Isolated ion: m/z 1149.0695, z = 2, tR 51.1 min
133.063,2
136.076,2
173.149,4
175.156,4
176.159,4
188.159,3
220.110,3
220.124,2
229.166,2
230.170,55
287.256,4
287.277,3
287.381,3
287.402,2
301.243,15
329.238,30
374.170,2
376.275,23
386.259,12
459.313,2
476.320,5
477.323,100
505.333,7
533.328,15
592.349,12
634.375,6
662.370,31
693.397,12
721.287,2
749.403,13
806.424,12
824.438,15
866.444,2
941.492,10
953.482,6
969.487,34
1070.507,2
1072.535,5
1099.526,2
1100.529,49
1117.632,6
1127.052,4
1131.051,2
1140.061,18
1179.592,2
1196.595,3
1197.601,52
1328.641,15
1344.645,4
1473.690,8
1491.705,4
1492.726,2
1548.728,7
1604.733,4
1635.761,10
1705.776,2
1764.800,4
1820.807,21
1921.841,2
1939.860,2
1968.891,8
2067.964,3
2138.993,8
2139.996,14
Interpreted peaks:
m/z 376.275: y1
m/z 477.323: y2
m/z 592.349: y3
m/z 693.397: y4
m/z 824.438: y5
m/z 953.482: y6
m/z 1328.641: y9
m/z 1491.705: y10
m/z 1548.728: y11
m/z 1635.761: y12
m/z 1764.800: y13
m/z 1968.891: y15
m/z 329.238: b1
m/z 386.259: b2
m/z 533.328: b3
m/z 662.370: b4
m/z 749.403: b5
m/z 806.424: b6
m/z 969.487: b7
m/z 1100.529: b8
m/z 1344.645: b10
m/z 1473.690: b11
m/z 1604.733: b12
m/z 1705.776: b13
m/z 1820.807: b14
m/z 1921.841: b15
m/z 459.313: y2-H2O
m/z 301.243: a1
m/z 505.333: a3
m/z 634.375: a4
m/z 941.492: a7
m/z 1072.535: a8
m/z 1140.061: prec-H2O^2
m/z 374.170: int(PFE)
m/z 721.287: int(PFEMTD)
m/z 136.076: Imm-Y
m/z 230.170: whole tag
Best hit: [TMT6plex]-VGFESGYMPFEMTDTK[TMT6plex] - 99%
Molecular formula: C98[13C]8H159N19[15N]2O31S2
Theoretical neutral mass: 2296.1161 Da
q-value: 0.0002
Protein match: Amino acid ABC transporter substrate-binding protein (DQK91_19230, A0A6P1ZBH2)
Position in protein: 42-57
Protein's organism: Oceanidesulfovibrio marinus

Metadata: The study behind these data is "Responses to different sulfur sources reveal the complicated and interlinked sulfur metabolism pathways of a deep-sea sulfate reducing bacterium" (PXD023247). Origin (species): Oceanidesulfovibrio marinus. Sample conditions: run type: fraction series; strain: CS1; material: cells. Digested with trypsin. The instrument in this experiment was Q Exactive Plus; ions were fragmented by HCD.